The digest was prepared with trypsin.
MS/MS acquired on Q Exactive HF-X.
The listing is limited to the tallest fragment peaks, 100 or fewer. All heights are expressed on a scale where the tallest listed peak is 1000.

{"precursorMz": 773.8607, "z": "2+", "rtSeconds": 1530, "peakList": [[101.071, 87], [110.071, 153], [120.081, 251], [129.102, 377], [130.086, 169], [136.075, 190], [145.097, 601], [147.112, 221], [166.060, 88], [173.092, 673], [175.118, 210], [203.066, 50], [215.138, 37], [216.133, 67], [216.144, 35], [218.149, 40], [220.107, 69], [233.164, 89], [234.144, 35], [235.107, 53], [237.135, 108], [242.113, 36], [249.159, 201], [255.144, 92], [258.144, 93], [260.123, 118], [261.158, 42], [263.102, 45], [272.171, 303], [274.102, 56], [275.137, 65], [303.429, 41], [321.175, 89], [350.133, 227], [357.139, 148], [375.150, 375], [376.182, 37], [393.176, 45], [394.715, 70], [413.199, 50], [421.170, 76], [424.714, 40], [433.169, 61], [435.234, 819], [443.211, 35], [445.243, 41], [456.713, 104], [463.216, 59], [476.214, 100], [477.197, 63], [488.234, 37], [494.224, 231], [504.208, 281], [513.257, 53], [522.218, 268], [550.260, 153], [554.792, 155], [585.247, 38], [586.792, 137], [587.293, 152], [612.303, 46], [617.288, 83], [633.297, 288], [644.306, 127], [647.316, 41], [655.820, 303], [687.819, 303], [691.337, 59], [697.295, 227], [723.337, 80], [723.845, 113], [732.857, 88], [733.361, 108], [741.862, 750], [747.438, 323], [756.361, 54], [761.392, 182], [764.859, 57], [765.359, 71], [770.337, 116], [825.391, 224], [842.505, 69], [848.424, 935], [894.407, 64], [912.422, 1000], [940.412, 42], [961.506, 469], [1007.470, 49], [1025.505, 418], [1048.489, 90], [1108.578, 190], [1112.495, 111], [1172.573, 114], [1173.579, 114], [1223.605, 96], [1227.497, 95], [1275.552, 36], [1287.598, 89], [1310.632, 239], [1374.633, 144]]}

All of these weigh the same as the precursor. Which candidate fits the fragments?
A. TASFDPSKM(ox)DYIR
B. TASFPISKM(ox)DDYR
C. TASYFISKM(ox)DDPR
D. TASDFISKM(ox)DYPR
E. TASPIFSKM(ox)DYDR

TASDFISKM(ox)DYPR, option D. Matched b and y ions per candidate: 11 for A, 8 for B, 10 for C, 24 for D and 8 for E.

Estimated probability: 99%
Annotation: 120.081 = Imm-F, 136.075 = Imm-Y, 145.097 = a2, 173.092 = b2, 175.118 = y1, 203.066 = internal SD, 216.133 = internal SK, 233.164 = internal FI-CO, 235.107 = internal DF-CO, 242.113 = b3-H2O, 255.144 = y2-NH3, 260.123 = b3, 261.158 = internal FI, 263.102 = internal DF, 272.171 = y2, 274.102 = internal ASD, 350.133 = internal SDF, 357.139 = b4-H2O, 375.150 = b4, 413.199 = y6++, 421.170 = internal ASDF, 424.714 = y7-CH4SO++, 435.234 = y3, 456.713 = y7++, 463.216 = internal SDFI, 494.224 = a5, 504.208 = b5-H2O, 513.257 = y8++, 522.218 = b5, 550.260 = y4, 554.792 = y9-CH4SO++, 586.792 = y9++, 587.293 = y9++ M+1, 612.303 = y10-CH4SO++, 617.288 = b6-H2O, 633.297 = y5-CH4SO, 644.306 = y10++, 655.820 = y11-CH4SO++, 687.819 = y11++, 691.337 = y12-CH4SO++, 697.295 = y5, 723.337 = y12++, 723.845 = y12++ M+1, 741.862 = prec-CH4SO++, 761.392 = y6-CH4SO, 764.859 = prec-H2O++, 765.359 = prec-H2O++ M+1, 825.391 = y6, 848.424 = y7-CH4SO, 894.407 = y7-H2O, 912.422 = y7, 961.506 = y8-CH4SO, 1025.505 = y8, 1048.489 = b10-CH4SO, 1108.578 = y9-CH4SO, 1112.495 = b10, 1172.573 = y9, 1173.579 = y9 M+1, 1223.605 = y10-CH4SO, 1275.552 = b11, 1287.598 = y10, 1310.632 = y11-CH4SO, 1374.633 = y11